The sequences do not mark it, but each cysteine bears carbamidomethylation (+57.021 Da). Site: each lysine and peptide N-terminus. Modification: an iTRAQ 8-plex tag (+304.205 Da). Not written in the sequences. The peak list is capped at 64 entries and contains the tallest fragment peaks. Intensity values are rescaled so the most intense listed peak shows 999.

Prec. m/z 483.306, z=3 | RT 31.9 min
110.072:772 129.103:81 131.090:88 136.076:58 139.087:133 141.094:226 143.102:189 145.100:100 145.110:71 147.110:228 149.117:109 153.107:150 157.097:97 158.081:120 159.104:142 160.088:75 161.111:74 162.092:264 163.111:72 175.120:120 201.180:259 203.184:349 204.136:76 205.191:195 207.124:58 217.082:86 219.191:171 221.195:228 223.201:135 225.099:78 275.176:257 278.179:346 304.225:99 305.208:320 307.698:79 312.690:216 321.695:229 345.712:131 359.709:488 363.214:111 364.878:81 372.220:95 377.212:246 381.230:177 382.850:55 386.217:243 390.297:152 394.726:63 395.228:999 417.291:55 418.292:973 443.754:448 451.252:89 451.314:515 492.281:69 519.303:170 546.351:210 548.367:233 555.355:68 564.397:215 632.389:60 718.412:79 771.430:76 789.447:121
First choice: IHSEILK [0.98]
Modified residues: only the fixed ones
Formula: C52[13C]14H114N16[15N]2O17
Monoisotopic mass: 1446.9020 Da
Matched intensity: 32%
Precursor neutral mass: 1446.896 Da
Residues the ladder does not order: none
Peak annotations:
  451.314 y1 +K
  564.397 y2 +L
  418.292 b1 +I
  555.355 b2 +H
  278.179 b2²⁺
  321.695 b3²⁺ +S
  771.430 b4 +E
  386.217 b4²⁺
  312.690 b3-H2O²⁺
  377.212 b4-H2O²⁺
  390.297 a1
  110.072 imm. H

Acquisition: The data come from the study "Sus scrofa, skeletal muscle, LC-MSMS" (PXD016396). This sample is of Sus scrofa domesticus origin. Weaned piglets were fed a control diet (1.31% lysine), a lysine-deficient diet (0.83%), or a lysine-deficient diet followed by rescue with the control level, to test whether satellite cells and the mTORC1 pathway mediate lysine-driven muscle growth. Longissimus dorsi muscle from day 28 was analysed by 8-plex iTRAQ proteomics, with the three diet groups multiplexed in each run. The digest was prepared with trypsin. Instrument used: Orbitrap Fusion. Fragmentation used: HCD.